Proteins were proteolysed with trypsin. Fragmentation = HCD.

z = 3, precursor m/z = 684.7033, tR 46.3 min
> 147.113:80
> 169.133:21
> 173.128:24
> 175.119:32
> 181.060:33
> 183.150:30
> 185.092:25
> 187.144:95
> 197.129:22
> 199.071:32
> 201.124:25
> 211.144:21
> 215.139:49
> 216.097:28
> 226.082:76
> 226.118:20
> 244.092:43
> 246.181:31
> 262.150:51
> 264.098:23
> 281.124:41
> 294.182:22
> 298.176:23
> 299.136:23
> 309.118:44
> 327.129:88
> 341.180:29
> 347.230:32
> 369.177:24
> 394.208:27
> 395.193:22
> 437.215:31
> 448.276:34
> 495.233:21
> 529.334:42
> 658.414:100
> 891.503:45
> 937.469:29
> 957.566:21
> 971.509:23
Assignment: ENTLTLGTQHALDPLTTVK [strong]
Molecular formula: C89H150N24O31
Calculated monoisotopic mass: 2051.0899 Da
Precursor neutral mass: 2051.088 Da
Stretches of unproven order: E1-N2, T3-H10, A11-D13, P14-L15
Fragment matches: y1 = 147.11; a2 = 216.10; b2-H2O = 226.08; b2 = 244.09; y2 = 246.18; b3-H2O = 327.13; y3 = 347.23; internal-HALD = 437.22; y4 = 448.28; y6 = 658.41; y9 = 957.57